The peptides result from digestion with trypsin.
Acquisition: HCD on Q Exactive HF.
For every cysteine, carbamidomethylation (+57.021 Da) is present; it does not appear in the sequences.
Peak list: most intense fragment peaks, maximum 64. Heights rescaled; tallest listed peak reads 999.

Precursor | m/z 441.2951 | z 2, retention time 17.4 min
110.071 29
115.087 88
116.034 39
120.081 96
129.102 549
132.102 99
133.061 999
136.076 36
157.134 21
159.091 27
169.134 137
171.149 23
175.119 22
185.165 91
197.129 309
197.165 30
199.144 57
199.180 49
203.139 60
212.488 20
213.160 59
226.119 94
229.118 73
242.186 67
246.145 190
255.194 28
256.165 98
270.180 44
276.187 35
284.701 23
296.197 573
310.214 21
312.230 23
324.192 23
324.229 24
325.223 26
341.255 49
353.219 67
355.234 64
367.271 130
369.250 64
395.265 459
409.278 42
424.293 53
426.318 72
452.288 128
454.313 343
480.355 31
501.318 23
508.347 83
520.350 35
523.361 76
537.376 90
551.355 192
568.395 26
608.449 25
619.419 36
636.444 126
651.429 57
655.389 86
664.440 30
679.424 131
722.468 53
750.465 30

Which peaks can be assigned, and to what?
y1-NH3+ 116.034
y1+ 133.061
y2-NH3+ 229.118
b2+ 242.186
y2+ 246.145
int. PVV 296.197
b6-NH3++ 310.214
int. VVI 312.230
int. KPV 325.223
int. PVVV 395.265
int. KPVV 424.293
int. PVVVI 508.347
b5-NH3+ 520.350
b5+ 537.376
a6+ 608.449
b6-NH3+ 619.419
b6+ 636.444

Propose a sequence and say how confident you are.
IKPVVVIN
Probability correct: 0.95

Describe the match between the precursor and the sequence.
The m/z should be 441.2946 in theory, so the error is +1.2 ppm.